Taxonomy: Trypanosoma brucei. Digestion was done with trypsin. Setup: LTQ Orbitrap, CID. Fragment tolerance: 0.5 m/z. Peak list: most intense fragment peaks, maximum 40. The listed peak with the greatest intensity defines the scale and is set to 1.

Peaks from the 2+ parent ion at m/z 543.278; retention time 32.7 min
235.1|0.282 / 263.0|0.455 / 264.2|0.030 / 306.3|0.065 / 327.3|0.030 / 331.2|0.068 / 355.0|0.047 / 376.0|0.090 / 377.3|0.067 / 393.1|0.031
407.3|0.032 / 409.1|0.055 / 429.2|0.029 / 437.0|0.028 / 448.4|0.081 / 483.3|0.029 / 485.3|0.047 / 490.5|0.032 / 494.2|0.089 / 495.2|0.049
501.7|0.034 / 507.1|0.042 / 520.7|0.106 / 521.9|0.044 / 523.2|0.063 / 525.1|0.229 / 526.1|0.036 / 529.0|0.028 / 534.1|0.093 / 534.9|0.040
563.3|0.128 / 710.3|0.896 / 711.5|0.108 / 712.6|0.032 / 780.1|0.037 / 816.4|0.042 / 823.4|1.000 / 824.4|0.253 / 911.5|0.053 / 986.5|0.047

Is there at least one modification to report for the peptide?
No, there is none to report.

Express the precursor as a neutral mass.
It is 1084.541 Da, since (m/z − 1.00728) × 2 gives that value.

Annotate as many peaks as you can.
823.4 y7 | 710.3 y6 | 263.0 b2 | 235.1 a2 | 824.4 y7 isotope | 563.3 y5 | 711.5 y6 isotope | 534.1 precursor-H2O^2+ | 376.0 b3 | 494.2 y8^2+ | 448.4 y4 | 377.3 y3 | 306.3 y2 | 523.2 b4 | 911.5 b8 | 986.5 y8

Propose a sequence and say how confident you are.
1. VYIFDAAMR (near certain, 99%)

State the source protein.
Aconitate hydratase (Tb10.61.2880, Q388J9), residues 755 to 763.

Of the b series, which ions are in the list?
b2, b3, b4 and b8.

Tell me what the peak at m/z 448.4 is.
m/z 448.4 is y4: the last 4 residues (AAMR), charge 1+.